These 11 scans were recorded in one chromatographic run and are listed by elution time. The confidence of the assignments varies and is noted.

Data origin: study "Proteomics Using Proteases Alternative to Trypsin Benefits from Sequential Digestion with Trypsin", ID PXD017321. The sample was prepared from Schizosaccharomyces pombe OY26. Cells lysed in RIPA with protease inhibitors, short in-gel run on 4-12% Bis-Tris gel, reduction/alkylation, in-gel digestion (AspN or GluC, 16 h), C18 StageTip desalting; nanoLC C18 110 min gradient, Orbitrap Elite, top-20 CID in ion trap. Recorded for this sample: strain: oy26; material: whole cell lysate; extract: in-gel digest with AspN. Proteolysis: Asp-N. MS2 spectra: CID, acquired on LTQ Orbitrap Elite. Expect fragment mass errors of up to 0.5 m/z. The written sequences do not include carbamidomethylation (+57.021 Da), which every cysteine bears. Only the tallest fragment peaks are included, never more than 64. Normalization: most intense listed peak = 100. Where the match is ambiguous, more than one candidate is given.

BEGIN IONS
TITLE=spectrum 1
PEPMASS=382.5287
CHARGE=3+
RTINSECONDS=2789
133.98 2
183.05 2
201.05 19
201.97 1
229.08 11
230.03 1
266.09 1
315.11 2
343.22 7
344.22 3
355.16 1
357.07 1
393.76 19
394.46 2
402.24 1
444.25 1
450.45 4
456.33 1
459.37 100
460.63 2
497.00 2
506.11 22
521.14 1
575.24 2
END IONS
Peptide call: DLMTRGEPRA
How sure: probable
Molecular formula: C46H80N16O16S; Precursor mass error: -1.4 ppm; Intensity explained: 62%; Bond coverage: 1 of 9; Order not shown by the fragments: D1-L2, M3-A10
Peak annotations:
201.05,a2+
229.08,b2+
459.37,y8++

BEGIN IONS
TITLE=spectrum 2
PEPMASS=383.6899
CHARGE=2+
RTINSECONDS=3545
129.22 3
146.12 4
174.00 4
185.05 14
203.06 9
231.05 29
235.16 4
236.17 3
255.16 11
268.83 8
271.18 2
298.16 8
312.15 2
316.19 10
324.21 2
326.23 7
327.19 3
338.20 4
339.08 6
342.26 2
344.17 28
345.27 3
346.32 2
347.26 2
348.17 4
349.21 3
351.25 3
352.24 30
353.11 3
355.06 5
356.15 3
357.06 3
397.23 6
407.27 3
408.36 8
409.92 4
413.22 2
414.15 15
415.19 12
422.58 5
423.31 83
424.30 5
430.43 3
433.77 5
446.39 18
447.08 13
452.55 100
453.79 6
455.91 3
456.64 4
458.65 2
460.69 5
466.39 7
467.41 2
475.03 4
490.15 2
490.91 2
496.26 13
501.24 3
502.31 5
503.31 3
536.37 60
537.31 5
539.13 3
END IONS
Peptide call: DDIAPHV
How sure: confident
Molecular formula: C33H51N9O12; Precursor mass error: -0.6 ppm; Intensity explained: 45%; Bond coverage: 4 of 6; Order not shown by the fragments: H6-V7
Peak annotations:
203.06,a2+
231.05,b2+
255.16,y2+
268.83,y5++
316.19,a3+
344.17,b3+
352.24,y3+
353.11,y3+ M+1
397.23,b4-H2O+
423.31,y4+
424.30,y4+ M+1
536.37,y5+
537.31,y5+ M+1

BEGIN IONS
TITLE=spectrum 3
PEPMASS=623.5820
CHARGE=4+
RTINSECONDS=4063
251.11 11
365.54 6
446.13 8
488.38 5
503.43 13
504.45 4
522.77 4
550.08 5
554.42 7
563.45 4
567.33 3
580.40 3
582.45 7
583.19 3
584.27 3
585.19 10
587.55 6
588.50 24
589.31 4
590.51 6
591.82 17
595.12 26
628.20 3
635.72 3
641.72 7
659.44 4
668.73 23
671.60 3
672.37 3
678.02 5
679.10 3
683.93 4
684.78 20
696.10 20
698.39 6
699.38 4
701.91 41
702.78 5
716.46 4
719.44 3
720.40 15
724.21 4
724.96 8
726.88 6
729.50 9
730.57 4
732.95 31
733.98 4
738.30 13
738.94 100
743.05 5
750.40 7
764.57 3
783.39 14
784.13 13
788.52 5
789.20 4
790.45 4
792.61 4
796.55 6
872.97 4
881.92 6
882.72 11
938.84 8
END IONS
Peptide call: DYYQRSLTEHRTPDILSRLK
How sure: confident
Molecular formula: C109H175N33O34; Precursor mass error: +0.4 ppm; Intensity explained: 23%; Bond coverage: 5 of 19; Order not shown by the fragments: D1-L7, H10-D14, S17-K20
Peak annotations:
251.11,a2+
446.13,y11+++
503.43,y4+
504.45,y4+ M+1
588.50,b14+++
668.73,y11++
729.50,y6+
730.57,y6+ M+1
732.95,y12++
783.39,y13++
881.92,b14++

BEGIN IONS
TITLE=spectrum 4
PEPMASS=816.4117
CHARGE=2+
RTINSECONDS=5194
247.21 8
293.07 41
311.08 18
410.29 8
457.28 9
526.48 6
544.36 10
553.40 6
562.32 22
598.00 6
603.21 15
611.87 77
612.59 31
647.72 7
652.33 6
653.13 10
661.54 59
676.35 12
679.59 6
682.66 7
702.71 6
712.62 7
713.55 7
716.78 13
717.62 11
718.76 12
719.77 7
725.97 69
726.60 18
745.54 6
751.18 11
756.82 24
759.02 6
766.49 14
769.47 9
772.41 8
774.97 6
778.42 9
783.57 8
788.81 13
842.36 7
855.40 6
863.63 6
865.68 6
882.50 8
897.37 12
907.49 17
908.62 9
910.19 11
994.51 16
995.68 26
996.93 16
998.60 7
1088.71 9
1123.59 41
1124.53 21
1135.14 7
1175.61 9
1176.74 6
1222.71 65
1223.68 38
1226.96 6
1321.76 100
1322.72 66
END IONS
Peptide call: DLVESPKPEQVVEY
How sure: confident
Molecular formula: C73H114N16O26; Precursor mass error: -0.1 ppm; Intensity explained: 60%; Bond coverage: 11 of 13; Order not shown by the fragments: V3-E4, P6-K7
Peak annotations:
311.08,y2+
410.29,y3+
457.28,b4+
544.36,b5+
562.32,b10++
611.87,b11++
661.54,b12++
702.71,y12++
725.97,b13++
759.02,y13++
766.49,y6+
769.47,b7+
995.68,b9+
1088.71,y9+
1123.59,b10+
1124.53,b10+ M+1
1175.61,y10+
1176.74,y10+ M+1
1222.71,b11+
1223.68,b11+ M+1
1321.76,b12+
1322.72,b12+ M+1

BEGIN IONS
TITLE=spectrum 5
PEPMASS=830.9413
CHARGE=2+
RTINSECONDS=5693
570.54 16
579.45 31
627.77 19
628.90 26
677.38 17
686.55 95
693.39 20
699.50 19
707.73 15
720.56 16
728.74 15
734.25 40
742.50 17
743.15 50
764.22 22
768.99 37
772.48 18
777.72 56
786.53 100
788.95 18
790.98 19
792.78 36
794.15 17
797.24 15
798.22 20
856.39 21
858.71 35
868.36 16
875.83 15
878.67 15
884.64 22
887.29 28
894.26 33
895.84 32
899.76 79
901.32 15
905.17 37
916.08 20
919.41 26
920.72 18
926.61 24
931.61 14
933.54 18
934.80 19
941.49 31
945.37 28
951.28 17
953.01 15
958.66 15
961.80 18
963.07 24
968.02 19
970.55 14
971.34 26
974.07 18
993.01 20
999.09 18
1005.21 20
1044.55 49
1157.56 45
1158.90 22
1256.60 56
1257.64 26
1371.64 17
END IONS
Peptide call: DALTSANGKSVIVDLSA
How sure: confident
Molecular formula: C70H121N19O27; Precursor mass error: +0.1 ppm; Intensity explained: 27%; Bond coverage: 7 of 16; Order not shown by the fragments: D1-G8, K9-S10, L15-S16
Peak annotations:
579.45,b12++
686.55,b14++
786.53,b16++
931.61,y9+
945.37,b10+
970.55,y10-H2O+
1044.55,b11+
1157.56,b12+
1256.60,b13+
1257.64,b13+ M+1
1371.64,b14+

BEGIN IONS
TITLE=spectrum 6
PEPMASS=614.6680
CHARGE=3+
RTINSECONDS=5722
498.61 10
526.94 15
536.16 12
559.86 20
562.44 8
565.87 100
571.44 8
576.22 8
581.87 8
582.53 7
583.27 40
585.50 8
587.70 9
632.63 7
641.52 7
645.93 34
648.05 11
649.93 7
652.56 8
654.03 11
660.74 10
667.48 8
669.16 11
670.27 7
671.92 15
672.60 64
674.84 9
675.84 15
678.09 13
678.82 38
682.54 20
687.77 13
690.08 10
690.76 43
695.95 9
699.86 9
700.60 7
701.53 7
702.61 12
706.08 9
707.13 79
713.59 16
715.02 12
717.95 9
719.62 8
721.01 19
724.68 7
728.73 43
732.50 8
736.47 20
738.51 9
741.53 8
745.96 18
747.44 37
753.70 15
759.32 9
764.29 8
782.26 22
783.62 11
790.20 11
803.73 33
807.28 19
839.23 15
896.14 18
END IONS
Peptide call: DILRNFEEKPHLIAF
How sure: likely
Peak annotations:
672.60,y11++
690.76,b11++
759.32,b6+
803.73,b13++
839.23,b14++

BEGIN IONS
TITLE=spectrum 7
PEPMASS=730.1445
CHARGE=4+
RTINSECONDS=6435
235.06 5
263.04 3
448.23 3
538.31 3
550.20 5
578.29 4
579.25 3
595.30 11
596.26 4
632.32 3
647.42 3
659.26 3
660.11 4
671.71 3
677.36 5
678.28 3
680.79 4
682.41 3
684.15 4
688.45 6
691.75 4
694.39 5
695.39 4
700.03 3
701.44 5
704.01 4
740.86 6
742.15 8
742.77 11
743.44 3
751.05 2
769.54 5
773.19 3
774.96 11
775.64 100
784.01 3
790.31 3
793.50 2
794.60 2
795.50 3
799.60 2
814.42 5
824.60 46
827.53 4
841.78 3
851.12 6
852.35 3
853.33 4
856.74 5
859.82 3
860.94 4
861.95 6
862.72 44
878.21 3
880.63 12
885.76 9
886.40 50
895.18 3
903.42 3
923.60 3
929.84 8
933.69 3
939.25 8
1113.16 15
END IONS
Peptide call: DFANFVGPVIHQASFNKLKKVLESAAS
How sure: probable
Molecular formula: C134H209N35O38; Precursor mass error: -0.3 ppm; Intensity explained: 16%; Bond coverage: 5 of 26; Order not shown by the fragments: D1-F2, A3-N4, G7-H11, Q12-S27
Peak annotations:
235.06,a2+
263.04,b2+
448.23,b4+
595.30,b5+
596.26,b5+ M+1
694.39,b6+
824.60,y23+++
860.94,y16++

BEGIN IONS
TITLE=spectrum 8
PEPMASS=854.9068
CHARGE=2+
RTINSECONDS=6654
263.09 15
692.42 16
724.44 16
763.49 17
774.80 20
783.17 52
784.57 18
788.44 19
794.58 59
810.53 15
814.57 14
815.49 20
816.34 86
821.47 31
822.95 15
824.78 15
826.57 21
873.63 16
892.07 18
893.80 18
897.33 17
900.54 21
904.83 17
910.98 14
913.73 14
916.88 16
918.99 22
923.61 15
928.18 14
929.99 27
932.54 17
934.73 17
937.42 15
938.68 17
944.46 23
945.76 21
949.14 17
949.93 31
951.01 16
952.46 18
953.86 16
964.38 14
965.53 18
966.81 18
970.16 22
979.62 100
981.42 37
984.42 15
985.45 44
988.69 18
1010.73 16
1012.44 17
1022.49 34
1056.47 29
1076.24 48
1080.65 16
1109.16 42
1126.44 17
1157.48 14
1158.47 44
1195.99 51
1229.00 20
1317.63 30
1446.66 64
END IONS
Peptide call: DLVTEAVEKANM(ox)EPF
How sure: probable
Molecular formula: C74H117N17O27S; Precursor mass error: -2.1 ppm; Intensity explained: 14%; Bond coverage: 5 of 14; Order not shown by the fragments: D1-V7, E8-K9, N11-M12, P14-F15
Peak annotations:
263.09,y2+
964.38,y8-NH3+
981.42,y8+
985.45,b9+
1056.47,b10+
1317.63,b12+
1446.66,b13+

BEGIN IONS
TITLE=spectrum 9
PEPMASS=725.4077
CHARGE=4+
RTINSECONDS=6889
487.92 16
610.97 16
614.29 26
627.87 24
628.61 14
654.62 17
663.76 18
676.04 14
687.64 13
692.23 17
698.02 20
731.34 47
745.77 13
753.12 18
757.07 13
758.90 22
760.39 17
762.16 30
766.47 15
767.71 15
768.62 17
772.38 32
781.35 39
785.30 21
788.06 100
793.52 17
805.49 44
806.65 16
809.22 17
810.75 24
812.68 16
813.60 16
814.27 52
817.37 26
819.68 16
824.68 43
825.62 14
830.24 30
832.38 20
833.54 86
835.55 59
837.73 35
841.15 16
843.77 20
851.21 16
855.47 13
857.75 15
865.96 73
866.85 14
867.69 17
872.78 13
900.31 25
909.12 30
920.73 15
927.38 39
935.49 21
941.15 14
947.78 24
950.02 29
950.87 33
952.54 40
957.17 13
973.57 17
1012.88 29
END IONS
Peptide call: DALNAVKAAVSEGVLPGAGTSFVKASLRLG
How sure: probable
Molecular formula: C128H216N36O40; Precursor mass error: +1.5 ppm; Intensity explained: 14%; Bond coverage: 5 of 29; Order not shown by the fragments: D1-A5, V6-E12, G13-L15, G17-A18, G19-G30
Peak annotations:
731.34,y15++
768.62,b16++
805.49,y25+++
832.38,b18++
865.96,y18++
935.49,b10-H2O+
973.57,y20++ or y9-NH3+

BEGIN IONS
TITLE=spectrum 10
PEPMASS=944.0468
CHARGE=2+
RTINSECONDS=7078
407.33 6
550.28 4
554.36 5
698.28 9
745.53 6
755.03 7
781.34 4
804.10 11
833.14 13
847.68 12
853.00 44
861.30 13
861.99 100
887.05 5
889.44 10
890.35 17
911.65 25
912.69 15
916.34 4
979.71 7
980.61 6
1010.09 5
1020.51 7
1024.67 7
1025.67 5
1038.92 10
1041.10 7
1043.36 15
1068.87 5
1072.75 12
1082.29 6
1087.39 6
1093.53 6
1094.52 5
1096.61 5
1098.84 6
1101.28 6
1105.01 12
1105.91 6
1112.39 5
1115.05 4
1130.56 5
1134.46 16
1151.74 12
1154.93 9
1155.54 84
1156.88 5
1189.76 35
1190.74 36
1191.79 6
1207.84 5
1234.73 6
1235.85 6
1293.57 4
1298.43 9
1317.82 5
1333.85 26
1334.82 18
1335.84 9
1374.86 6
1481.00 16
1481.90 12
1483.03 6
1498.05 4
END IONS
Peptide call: DVIANGQPLGRIVFKLF
How sure: confident
Molecular formula: C89H143N23O22; Precursor mass error: +0.7 ppm; Intensity explained: 33%; Bond coverage: 8 of 16; Order not shown by the fragments: D1-N5, P8-L9, G10-I12, K15-L16
Peak annotations:
407.33,y3+
554.36,y4+
698.28,b7+
861.99,b16++
890.35,b9-H2O+
979.71,y8+
1189.76,y10+
1234.73,b12+
1317.82,y11+
1333.85,b13+
1334.82,b13+ M+1
1374.86,y12+
1481.00,b14+
1481.90,b14+ M+1

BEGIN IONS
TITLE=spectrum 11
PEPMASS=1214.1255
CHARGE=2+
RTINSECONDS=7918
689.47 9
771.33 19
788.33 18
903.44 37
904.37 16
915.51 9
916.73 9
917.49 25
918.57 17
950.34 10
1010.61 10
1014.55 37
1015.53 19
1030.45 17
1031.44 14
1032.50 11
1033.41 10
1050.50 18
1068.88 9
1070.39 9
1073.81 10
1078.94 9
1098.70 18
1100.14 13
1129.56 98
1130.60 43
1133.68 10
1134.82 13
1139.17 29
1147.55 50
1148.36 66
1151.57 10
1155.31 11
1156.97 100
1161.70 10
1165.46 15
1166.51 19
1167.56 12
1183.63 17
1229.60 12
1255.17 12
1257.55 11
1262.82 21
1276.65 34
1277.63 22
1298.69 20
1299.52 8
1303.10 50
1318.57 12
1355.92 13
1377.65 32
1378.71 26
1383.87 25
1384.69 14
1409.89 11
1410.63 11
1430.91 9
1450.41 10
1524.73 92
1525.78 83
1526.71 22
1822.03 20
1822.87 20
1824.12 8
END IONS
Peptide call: DPSYRGQILVFTFPTVGNYGVP
How sure: probable
Molecular formula: C114H167N27O32; Precursor mass error: +3.9 ppm; Intensity explained: 55%; Bond coverage: 7 of 21; Order not shown by the fragments: D1-I8, P14-V16, G17-P22
Peak annotations:
689.47,b12++
903.44,y9+
904.37,y9+ M+1
917.49,b8+
918.57,b8+ M+1
1030.45,b9+
1031.44,b9+ M+1
1050.50,y10+
1129.56,b10+
1130.60,b10+ M+1
1147.55,y21-H2O++ or b21-H2O++
1151.57,y11+
1156.97,y21++ or b21++
1276.65,b11+
1277.63,b11+ M+1
1298.69,y12+
1299.52,y12+ M+1
1377.65,b12+
1378.71,b12+ M+1
1524.73,b13+
1525.78,b13+ M+1
1822.03,b16+
1822.87,b16+ M+1